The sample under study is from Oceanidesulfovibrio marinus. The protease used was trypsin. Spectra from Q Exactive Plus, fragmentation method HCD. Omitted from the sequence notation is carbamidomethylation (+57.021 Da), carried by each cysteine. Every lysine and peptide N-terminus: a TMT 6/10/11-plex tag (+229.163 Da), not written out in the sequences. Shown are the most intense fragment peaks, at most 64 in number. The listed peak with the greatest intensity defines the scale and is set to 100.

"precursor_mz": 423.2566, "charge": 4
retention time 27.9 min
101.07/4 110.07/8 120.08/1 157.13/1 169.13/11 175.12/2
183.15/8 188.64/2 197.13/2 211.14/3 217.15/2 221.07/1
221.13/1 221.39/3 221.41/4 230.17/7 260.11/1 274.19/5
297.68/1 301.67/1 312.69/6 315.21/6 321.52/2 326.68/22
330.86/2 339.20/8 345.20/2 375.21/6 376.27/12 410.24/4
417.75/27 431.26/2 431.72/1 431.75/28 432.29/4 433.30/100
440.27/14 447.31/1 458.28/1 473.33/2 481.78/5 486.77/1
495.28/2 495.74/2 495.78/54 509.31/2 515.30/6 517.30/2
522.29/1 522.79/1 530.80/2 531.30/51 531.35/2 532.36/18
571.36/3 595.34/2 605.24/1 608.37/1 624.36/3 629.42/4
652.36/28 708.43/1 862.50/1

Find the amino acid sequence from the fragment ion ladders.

Precursor m/z 423.2566 at 4+ works out to 1688.997 Da neutral mass.

From the C-terminus, the y series, with water plus one proton (19.018) as its origin:
y1 376.27: +357.25 = K(+229.16)
y2 433.30: +57.03 = G
y3 532.36: +99.06 = V
y4 629.42: +97.06 = P
Last y ion to whole peptide (MH+): 1060.58 = a stretch that the mass alone does not identify

b series from the N-terminal end, starting value H+ (1.007):
b1 345.20: +344.19 = D with the terminal +229.16
b2 458.28: +113.08 = L/I
b3 515.30: +57.02 = G
b4 652.36: +137.06 = H
b6 862.50: +210.14 = possibly L/I + P (order not shown)

Given the precursor mass, the b ion at 862.50 and the y ion at 629.42 break bonds that are 199.09 apart: possibly A + Q (order not shown)

Sequence with mass gaps: DLGH{210.14}{199.09}PVGK. L = Leu or Ile.

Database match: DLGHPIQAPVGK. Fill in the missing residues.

PI accounts for the 210.14 gap (calc. 210.137).
QA accounts for the 199.09 gap (calc. 199.096).
Its calculated mass is 1688.998 Da, and the precursor gives 1688.997.

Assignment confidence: very high, 99%
Fragment matches:
ion	m/z
y2	433.30
b7 2+	495.78
b8 2+	531.30
b6 2+	431.75
b4	652.36
b4 2+	326.68
y3	532.36
b2-H2O	440.27
y1	376.27
internal-PV-CO	169.13
internal-PIQ	339.20
immonium H	110.07
internal-PI-CO	183.15
cleaved tag	230.17
b3	515.30
b5 2+	375.21
y4 2+	315.21
y4	629.42
immonium Q	101.07
internal-PIQA	410.24
a4	624.36
internal-PI	211.14
internal-PV	197.13
y2 2+	217.15
b1	345.20
y1 2+	188.64
b6	862.50
b8-H2O 2+	522.29
b7-H2O 2+	486.77
b2	458.28
b8-NH3 2+	522.79